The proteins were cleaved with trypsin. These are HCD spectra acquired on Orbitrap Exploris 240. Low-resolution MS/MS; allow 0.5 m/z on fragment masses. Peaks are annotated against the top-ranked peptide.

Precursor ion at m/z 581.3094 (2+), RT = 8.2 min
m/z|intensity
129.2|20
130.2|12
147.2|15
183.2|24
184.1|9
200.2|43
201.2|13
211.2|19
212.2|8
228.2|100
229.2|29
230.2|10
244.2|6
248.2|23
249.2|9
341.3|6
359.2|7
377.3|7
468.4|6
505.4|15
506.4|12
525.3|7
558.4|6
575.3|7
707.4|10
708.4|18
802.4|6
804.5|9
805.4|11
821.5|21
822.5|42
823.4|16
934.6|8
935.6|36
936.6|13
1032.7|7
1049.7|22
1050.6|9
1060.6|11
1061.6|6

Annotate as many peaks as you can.
- y1 +K, 147.2
- y2 +T, 248.2
- y3 +E, 377.3
- y4 +K, 505.4
- y6 +SD, 707.4
- y7 +N, 821.5
- y8 +I, 934.6
- b2 +IN, 228.2
- b3 +I, 341.3
- y1-H2O, 129.2
- y3-H2O, 359.2
- y7-NH3, 804.5
- b2-NH3, 211.2
- b5-NH3, 525.3
- a2, 200.2

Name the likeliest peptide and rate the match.
ININSDKETK
Confidence in the match: 99%

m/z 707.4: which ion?
The ion at m/z 707.4 is y6, corresponding to the last 6 residues (SDKETK), charge 1+.

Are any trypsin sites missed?
The chain stayed uncut after K7, which makes 1.

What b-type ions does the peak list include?
b2 and b3.